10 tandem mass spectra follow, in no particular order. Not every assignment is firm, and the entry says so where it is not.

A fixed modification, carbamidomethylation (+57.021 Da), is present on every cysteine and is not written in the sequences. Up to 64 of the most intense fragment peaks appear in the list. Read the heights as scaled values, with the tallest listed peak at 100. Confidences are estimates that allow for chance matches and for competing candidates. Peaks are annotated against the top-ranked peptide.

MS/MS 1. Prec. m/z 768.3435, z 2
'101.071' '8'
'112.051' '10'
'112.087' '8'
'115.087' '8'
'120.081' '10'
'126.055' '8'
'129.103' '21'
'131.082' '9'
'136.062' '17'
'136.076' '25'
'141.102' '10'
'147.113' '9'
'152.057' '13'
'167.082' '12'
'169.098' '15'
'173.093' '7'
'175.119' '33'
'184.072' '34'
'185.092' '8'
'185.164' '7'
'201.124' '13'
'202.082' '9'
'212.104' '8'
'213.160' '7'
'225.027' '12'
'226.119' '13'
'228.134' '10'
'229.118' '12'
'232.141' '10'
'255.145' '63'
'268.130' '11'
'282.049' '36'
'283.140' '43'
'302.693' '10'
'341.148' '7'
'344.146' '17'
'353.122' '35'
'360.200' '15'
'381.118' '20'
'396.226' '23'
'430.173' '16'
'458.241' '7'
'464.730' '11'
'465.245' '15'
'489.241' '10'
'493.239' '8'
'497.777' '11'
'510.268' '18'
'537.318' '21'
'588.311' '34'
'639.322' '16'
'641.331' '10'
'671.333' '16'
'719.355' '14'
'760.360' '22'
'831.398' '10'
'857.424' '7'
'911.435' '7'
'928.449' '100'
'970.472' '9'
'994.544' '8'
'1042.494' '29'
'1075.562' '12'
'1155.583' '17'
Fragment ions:
  175.119 y(1) +R
  232.141 y(2) +G
  360.200 y(3) +Q
  489.241 y(4) +E
  588.311 y(5) +V
  760.360 y(7) +GD
  831.398 y(8) +A
  928.449 y(9) +P
  464.730 y(9)²⁺
  1042.494 y(10) +N
  1155.583 y(11) +L
  225.027 b(2) +S[Phospho]G
  282.049 b(3) +G
  381.118 b(4) +V
  184.072 b(3)-H3PO4
  283.140 b(4)-H3PO4
  396.226 b(5)-H3PO4
  510.268 b(6)-H3PO4
  353.122 a(4)
  719.355 prec-H3PO4²⁺
  141.102 internal PA-CO
  169.098 internal PA
  185.164 internal VL-CO
  201.124 internal VE-CO
  212.104 internal NP
  213.160 internal VL
  226.119 internal PAG
  228.134 internal LN
  229.118 internal VE
  341.148 internal PAGD
  344.146 internal DVE
  101.071 Q immonium
  112.087 R-NH3 immonium
Suggested sequence: S[Phospho]GGVLNPAGDVEQGR (0.99)
Mass error: -3.4 ppm
Share of listed intensity explained: 61%
Observed mass: 1534.672 Da
Order not fixed by the main ion series: S1-G2, G9-D10

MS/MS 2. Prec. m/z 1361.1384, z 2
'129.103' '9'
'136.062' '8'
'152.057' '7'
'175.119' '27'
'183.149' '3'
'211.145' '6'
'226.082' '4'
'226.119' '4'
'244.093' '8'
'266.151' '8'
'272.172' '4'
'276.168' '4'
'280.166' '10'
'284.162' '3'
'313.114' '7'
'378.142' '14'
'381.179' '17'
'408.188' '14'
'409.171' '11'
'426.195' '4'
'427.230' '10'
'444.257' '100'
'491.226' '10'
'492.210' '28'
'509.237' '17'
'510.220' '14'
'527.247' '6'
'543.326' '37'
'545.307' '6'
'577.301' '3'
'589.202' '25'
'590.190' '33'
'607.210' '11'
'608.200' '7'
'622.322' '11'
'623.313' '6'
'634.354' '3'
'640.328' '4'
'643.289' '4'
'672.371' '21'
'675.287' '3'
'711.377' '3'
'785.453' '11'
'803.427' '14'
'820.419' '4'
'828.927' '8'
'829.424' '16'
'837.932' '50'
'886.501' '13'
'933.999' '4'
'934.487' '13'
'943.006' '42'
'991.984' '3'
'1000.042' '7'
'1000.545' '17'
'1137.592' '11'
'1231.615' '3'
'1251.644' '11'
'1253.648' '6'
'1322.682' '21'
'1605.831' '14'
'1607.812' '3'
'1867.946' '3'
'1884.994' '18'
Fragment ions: -
Suggested sequence: no reliable match
Observed mass: 2720.262 Da

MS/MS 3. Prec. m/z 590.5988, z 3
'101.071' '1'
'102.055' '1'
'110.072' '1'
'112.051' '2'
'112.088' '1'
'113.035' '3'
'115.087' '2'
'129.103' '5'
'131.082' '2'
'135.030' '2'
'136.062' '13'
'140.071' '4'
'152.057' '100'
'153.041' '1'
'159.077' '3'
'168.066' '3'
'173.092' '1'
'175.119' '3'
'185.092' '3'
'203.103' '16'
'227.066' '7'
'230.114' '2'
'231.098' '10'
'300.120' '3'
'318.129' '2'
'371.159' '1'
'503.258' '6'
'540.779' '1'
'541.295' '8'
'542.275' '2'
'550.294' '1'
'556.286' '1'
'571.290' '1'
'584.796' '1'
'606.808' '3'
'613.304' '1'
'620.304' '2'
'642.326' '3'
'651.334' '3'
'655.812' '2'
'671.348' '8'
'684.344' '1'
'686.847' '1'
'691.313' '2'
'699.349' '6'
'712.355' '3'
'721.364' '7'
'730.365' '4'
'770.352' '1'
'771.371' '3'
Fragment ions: -
Suggested sequence: unassigned
Observed mass: 1768.775 Da

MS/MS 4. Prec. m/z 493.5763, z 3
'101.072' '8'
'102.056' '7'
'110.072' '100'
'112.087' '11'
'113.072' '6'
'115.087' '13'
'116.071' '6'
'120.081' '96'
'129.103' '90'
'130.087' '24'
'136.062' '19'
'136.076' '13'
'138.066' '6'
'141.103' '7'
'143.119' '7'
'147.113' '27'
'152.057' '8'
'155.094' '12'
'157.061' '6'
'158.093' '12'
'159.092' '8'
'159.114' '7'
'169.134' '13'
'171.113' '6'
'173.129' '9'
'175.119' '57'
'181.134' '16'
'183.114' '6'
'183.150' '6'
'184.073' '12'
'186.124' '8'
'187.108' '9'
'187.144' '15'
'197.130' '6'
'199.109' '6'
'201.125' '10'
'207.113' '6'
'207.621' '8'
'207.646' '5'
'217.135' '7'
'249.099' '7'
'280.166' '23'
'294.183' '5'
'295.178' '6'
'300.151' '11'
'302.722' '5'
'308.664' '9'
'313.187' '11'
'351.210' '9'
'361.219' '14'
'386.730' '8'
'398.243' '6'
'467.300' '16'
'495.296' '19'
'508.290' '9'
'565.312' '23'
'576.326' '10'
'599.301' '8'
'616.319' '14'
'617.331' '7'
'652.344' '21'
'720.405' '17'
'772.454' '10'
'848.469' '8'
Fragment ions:
  175.119 y(1) +R
  361.219 y(3) +SV
  508.290 y(4) +F
  565.312 y(5) +G
  652.344 y(6) +S
  158.093 y(1)-NH3
  616.319 b(5)-H3PO4
  308.664 b(5)-H3PO4²⁺
  112.087 R-NH3 immonium
  120.081 F immonium
  617.331 b(5)-H3PO4 13C
Suggested sequence: KRFS[Phospho]DLSGFSVR (0.99)
Mass error: -0.5 ppm
Share of listed intensity explained: 28%
Observed mass: 1477.707 Da
Order not fixed by the main ion series: K1-L6, S10-V11

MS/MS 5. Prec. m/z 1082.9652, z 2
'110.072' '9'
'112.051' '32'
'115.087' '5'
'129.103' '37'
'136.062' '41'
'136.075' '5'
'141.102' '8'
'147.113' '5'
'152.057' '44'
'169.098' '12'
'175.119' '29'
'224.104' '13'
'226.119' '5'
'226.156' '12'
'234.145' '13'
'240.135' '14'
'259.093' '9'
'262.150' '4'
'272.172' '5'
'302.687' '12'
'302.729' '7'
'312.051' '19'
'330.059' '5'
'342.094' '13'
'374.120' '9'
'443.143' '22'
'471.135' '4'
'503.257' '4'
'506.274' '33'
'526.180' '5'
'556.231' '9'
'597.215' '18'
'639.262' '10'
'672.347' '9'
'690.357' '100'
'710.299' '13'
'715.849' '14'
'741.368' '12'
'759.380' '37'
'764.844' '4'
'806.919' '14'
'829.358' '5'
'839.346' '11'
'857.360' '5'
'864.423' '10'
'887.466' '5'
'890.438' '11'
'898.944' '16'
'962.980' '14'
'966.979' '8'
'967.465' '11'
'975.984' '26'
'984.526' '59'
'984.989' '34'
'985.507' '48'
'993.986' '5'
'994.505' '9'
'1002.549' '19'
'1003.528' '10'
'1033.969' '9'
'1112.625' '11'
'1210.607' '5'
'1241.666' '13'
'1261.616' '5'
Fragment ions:
  175.119 y(1) +R
  262.150 y(2) +S
  506.274 y(4) +PF
  690.357 y(6) +PS
  857.360 y(7) +S[Phospho]
  1210.607 y(10) +KPK
  672.347 y(6)-H2O
  759.380 y(7)-H3PO4
  839.346 y(7)-H2O
  887.466 y(8)-H3PO4
  984.526 y(9)-H3PO4
  1112.625 y(10)-H3PO4
  1241.666 y(11)-H3PO4
  806.919 y(14)-H3PO4²⁺
  864.423 y(15)-H3PO4²⁺
  1033.969 prec-H3PO4²⁺
  374.120 internal DEE
Suggested sequence: ATS[Phospho]DEEIEKPKS[Phospho]PSPFSR (0.70); alternatively AT[Phospho]SDEEIEKPKS[Phospho]PSPFSR (0.25)
These differ only in where the modification sits.
Observed mass: 2163.916 Da

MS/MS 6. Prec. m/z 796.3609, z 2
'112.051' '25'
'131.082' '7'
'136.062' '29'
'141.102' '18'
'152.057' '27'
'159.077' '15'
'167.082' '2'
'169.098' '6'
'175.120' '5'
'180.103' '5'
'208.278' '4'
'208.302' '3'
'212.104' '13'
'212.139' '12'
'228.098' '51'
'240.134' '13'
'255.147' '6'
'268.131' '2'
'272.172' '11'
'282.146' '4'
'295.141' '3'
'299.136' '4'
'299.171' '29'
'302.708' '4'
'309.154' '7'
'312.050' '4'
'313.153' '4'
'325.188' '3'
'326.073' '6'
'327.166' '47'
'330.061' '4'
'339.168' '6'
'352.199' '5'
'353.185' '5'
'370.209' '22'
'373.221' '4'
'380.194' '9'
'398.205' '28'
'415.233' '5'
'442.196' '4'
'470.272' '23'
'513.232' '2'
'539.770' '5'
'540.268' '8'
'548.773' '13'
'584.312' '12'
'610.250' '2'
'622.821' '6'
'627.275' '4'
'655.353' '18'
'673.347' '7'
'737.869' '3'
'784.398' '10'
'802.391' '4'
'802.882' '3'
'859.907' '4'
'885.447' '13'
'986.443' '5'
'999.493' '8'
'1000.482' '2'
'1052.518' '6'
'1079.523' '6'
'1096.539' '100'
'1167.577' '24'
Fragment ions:
  175.120 y(1) +R
  272.172 y(2) +P
  373.221 y(3) +T
  470.272 y(4) +P
  584.312 y(5) +N
  655.353 y(6) +A
  784.398 y(7) +E
  885.447 y(8) +T
  999.493 y(9) +N
  1096.539 y(10) +P
  548.773 y(10)²⁺
  1167.577 y(11) +A
  159.077 b(2) +SA
  326.073 b(3) +S[Phospho]
  255.147 y(2)-NH3
  1079.523 y(10)-NH3
  539.770 y(10)-H2O²⁺
  228.098 b(3)-H3PO4
  327.166 b(4)-H3PO4
  398.205 b(5)-H3PO4
  131.082 a(2)
  141.102 internal AP-CO
  169.098 internal AP
  212.104 internal PN
  295.141 internal PNT-H2O
  313.153 internal PNT
  442.196 internal PNTE
  513.232 internal PNTEA
  627.275 internal PNTEAN
  1000.482 y(9) 13C
Suggested sequence: SAS[Phospho]VAPNTEANPTPR (0.95)
Mass error: +2.1 ppm
Share of listed intensity explained: 63%
Observed mass: 1590.707 Da
Order not fixed by the main ion series: S1-A2

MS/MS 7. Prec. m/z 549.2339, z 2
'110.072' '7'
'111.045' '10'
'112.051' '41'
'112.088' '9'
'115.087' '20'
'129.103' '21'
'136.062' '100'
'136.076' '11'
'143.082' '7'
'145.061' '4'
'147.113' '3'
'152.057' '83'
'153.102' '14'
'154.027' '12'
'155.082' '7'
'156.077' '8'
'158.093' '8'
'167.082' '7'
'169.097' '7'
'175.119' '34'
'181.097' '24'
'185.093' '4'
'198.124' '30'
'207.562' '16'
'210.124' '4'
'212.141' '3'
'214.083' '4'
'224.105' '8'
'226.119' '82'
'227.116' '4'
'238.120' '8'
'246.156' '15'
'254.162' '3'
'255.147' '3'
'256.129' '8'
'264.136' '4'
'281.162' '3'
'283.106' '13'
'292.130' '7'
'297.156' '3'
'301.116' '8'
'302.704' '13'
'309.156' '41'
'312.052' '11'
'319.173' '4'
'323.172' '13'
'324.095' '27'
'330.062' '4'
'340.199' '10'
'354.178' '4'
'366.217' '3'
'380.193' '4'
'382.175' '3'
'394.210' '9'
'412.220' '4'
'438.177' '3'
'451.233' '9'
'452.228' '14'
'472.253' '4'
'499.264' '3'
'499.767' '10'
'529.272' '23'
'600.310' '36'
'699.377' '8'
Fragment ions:
  175.119 y(1) +R
  246.156 y(2) +A
  472.253 y(4) +PE
  529.272 y(5) +G
  600.310 y(6) +A
  699.377 y(7) +V
  145.061 b(2) +SG
  158.093 y(1)-NH3
  214.083 b(3)-H3PO4
  301.116 b(4)-H3PO4
  112.088 R-NH3 immonium
Suggested sequence: SGS[Phospho]SVAGPEAR (0.70); alternatively SGSS[Phospho]VAGPEAR (0.25); alternatively S[Phospho]GSSVAGPEAR (0.05)
These differ only in where the modification sits.
Observed mass: 1096.453 Da

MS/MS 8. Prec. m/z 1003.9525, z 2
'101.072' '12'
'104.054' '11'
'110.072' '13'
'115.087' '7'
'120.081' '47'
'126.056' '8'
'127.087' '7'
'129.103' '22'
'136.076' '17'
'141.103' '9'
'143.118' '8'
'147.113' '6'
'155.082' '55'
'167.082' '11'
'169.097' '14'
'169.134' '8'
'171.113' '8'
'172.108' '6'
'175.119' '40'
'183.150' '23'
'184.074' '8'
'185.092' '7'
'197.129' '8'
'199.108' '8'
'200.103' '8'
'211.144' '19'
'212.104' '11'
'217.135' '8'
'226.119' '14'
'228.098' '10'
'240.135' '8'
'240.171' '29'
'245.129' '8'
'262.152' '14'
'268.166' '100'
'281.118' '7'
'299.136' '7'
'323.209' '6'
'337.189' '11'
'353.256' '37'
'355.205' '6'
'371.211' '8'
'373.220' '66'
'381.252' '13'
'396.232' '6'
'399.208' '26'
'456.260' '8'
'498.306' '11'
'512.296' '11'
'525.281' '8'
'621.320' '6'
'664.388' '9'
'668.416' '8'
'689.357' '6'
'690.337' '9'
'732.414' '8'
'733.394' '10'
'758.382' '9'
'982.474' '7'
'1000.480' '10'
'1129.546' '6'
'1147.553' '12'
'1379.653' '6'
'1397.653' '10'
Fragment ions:
  175.119 y(1) +R
  373.220 y(3) +PT
  689.357 y(7)
  211.144 b(2) +LP
  268.166 b(3) +G
  381.252 b(4) +I
  512.296 b(5) +M
  355.205 y(3)-H2O
  456.260 y(4)-H2O
  758.382 y(8)-H3PO4
  1000.480 y(10)-H3PO4
  1147.553 y(11)-H3PO4
  1397.653 y(13)-H3PO4
  183.150 a(2)
  240.171 a(3)
  353.256 a(4)
  127.087 internal PG-CO
  143.118 internal GI-CO
  155.082 internal PG
  171.113 internal GI
  199.108 internal TP
  217.135 internal IM-CO
  245.129 internal IM
  399.208 internal PGIM
  101.072 Q immonium
  104.054 M immonium
  120.081 F immonium
  136.076 Y immonium
Suggested sequence: LPGIMSYFNQS[Phospho]GASTPTR (0.65); alternatively LPGIMSYFNQSGAST[Phospho]PTR (0.30)
These differ only in where the modification sits.
Observed mass: 2005.890 Da

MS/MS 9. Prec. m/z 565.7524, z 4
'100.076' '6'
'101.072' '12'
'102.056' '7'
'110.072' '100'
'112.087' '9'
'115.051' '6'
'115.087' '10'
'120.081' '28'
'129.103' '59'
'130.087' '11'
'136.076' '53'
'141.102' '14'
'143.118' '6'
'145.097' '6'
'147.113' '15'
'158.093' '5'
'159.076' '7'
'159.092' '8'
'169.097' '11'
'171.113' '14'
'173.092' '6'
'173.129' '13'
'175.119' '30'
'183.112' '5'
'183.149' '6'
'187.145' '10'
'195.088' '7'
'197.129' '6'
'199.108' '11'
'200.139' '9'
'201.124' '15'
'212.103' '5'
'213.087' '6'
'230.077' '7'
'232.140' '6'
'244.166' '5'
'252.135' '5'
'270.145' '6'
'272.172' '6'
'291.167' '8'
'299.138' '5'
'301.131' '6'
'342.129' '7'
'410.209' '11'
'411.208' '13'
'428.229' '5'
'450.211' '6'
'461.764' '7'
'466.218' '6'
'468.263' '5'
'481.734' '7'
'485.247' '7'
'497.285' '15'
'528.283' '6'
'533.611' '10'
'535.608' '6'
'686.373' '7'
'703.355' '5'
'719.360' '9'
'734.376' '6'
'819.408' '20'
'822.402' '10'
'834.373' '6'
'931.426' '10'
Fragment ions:
  147.113 y(1) +K
  291.167 y(3) +GS
  428.229 y(4) +H
  485.247 y(5) +G
  834.373 y(8) +DSF
  931.426 y(9) +P
  466.218 y(9)²⁺
  199.108 b(2) +TP
  270.145 b(3) +A
  129.103 y(1)-H2O
  130.087 y(1)-NH3
  410.209 y(4)-H2O
  252.135 b(3)-H2O
  481.734 b(9)-H3PO4²⁺
  171.113 a(2)
  110.072 H immonium
  112.087 R-NH3 immonium
  120.081 F immonium
  159.092 W immonium
Suggested sequence: TPAWHS[Phospho]GSRTPAPDSFGHGSK (0.40); alternatively TPAWHSGSRT[Phospho]PAPDSFGHGSK (0.25); alternatively TPAWHSGS[Phospho]RTPAPDSFGHGSK (0.25); alternatively T[Phospho]PAWHSGSRTPAPDSFGHGSK (0.05)
These differ only in where the modification sits.
Observed mass: 2258.980 Da

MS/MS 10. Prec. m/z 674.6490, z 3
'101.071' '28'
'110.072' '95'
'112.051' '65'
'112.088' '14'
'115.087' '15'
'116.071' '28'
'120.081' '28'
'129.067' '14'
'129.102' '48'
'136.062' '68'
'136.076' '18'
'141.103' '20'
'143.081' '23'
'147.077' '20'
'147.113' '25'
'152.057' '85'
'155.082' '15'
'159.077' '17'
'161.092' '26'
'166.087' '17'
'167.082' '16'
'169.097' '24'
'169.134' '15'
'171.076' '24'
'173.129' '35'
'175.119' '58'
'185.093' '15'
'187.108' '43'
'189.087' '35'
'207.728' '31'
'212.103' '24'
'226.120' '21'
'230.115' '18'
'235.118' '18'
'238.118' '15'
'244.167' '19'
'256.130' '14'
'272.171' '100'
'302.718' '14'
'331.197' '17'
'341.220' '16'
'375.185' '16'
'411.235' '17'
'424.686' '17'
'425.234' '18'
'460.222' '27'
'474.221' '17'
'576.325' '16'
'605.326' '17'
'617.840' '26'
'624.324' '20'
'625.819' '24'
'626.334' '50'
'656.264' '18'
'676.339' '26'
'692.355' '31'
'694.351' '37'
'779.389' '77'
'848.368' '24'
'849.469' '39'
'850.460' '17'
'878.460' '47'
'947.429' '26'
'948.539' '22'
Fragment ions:
  147.113 y(1) +K
  605.326 y(5)
  692.355 y(6) +S
  779.389 y(7) +S
  878.460 y(8) +V
  189.087 b(2) +ST
  129.102 y(1)-H2O
  116.071 y(2)-NH3²⁺
  171.076 b(2)-H2O
  848.368 b(8)-H3PO4
  424.686 b(8)-H3PO4²⁺
  947.429 b(9)-H3PO4
  474.221 b(9)-H3PO4²⁺
  161.092 a(2)
  375.185 internal VSST
  101.071 Q immonium
  112.088 R-NH3 immonium
Suggested sequence: STVS[Phospho]RPAS[Phospho]VVVSSTQQTK (0.60); alternatively S[Phospho]TVS[Phospho]RPASVVVSSTQQTK (0.10); alternatively S[Phospho]TVSRPAS[Phospho]VVVSSTQQTK (0.10)
These differ only in where the modification sits.
Observed mass: 2020.925 Da

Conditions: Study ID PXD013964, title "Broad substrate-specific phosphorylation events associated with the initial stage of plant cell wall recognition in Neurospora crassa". In terms of species, the sample is from Neurospora crassa. Instrument | Q Exactive.